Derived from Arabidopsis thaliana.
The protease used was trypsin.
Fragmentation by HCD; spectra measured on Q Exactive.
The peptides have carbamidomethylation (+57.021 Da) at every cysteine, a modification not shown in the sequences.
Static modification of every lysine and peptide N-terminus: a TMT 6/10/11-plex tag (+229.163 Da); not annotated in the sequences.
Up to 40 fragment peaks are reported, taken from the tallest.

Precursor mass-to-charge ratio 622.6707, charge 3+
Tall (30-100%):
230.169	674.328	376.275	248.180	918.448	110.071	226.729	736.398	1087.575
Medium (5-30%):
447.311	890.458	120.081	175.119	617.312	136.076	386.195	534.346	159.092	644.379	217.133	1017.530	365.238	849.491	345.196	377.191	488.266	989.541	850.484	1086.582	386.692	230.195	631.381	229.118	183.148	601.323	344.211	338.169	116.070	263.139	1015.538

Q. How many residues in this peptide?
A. Residue count: 14.

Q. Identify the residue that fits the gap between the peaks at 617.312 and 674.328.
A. Subtraction gives 57.016, which matches the residue mass of glycine (G) (57.021).

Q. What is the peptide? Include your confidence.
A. NSGEGPFVLDSSAK
Match confidence: 99%

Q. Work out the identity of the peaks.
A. F immonium at 120.081, internal LD at 229.118, tag ion at 230.169, b1 at 344.211, y1 at 376.275, y2 at 447.311, b3 at 488.266, y3 at 534.346, b4 at 617.312, b5 at 674.328, y5 at 736.398, y6 at 849.491, y6 isotope at 850.484, a7 at 890.458, b7 at 918.448, b8 at 1017.530

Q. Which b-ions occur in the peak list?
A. b1, b3, b4, b5, b7 and b8.